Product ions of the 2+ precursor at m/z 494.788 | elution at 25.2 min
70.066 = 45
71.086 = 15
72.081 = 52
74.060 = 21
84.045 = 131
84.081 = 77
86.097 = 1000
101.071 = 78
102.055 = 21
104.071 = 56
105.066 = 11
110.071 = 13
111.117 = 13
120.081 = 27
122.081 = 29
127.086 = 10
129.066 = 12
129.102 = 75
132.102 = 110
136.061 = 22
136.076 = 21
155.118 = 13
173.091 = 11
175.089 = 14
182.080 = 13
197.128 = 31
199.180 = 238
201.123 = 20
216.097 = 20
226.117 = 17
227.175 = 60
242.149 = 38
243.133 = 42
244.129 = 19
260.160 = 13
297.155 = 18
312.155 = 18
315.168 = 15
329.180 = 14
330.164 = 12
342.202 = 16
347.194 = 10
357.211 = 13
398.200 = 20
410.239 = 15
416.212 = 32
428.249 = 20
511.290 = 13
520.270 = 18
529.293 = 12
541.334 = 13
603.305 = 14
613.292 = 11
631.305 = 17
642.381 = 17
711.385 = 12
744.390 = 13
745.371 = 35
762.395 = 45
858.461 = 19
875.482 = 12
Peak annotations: 132.102 y1 +L, 260.160 y2 +Q, 347.194 y3 +S, 762.395 y7, 875.482 y8 +L, 227.175 b2 +LL, 342.202 b3 +D, 541.334 b5 +KA, 642.381 b6 +T, 242.149 y2-H2O, 243.133 y2-NH3, 329.180 y3-H2O, 330.164 y3-NH3, 744.390 y7-H2O, 745.371 y7-NH3, 858.461 y8-NH3, 199.180 a2, 173.091 AT internal, 216.097 SQ internal, 244.129 DK internal, 315.168 DKA internal, 357.211 LDK internal, 416.212 DKAT internal, 428.249 LDKA internal, 74.060 imm(T), 84.045 imm(Q-NH3), 84.081 imm(K-NH3), 86.097 imm(L/I), 101.071 imm(Q)
Match: LLDKATSQL
Confidence: confident
Chemical formula: C43H77N11O15
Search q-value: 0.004
Protein: Hepatocyte growth factor-regulated tyrosine kinase substrate (HGS, O14964)

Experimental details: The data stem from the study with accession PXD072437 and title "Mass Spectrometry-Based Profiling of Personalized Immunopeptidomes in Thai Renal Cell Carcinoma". The sample was taken from Homo sapiens. No enzymatic digestion preceded the measurement of these peptides. Instrument | Q Exactive HF.